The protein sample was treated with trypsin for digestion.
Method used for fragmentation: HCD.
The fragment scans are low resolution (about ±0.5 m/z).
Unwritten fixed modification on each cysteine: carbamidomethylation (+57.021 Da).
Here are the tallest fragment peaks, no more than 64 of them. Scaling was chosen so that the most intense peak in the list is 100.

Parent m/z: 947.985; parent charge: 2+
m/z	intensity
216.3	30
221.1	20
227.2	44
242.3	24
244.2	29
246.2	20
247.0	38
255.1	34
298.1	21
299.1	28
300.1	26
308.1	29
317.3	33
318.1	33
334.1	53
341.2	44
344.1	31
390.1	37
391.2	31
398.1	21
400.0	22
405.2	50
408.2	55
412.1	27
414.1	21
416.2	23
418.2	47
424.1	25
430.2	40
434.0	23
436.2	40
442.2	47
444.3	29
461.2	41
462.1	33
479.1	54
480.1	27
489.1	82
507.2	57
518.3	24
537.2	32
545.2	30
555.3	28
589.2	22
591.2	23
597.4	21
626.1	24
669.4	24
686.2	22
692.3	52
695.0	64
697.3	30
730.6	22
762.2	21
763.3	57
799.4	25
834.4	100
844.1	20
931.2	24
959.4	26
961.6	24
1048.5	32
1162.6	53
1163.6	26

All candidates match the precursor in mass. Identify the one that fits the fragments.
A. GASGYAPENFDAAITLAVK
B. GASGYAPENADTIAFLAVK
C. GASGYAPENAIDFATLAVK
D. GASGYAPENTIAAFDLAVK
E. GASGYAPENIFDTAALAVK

GASGYAPENTIAAFDLAVK, choice D. The b and y ions that match come to 10 for A, 11 for B, 11 for C, 14 for D and 10 for E.

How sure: 99%
Peak annotations:
* 834.4 = y8
* 489.1 = b6-18
* 695.0 = y13^2+
* 763.3 = y7
* 507.2 = b6
* 408.2 = a5
* 479.1 = a6
* 1162.6 = y11
* 692.3 = y6
* 418.2 = b5-18
* 436.2 = b5
* 430.2 = y4
* 255.1 = b4-18
* 317.3 = y3
* 1048.5 = y10
* 545.2 = y5
* 299.1 = y3-18
* 1163.6 = y11 iso1
* 931.2 = b10-17
* 730.6 = y14^2+
* 246.2 = y2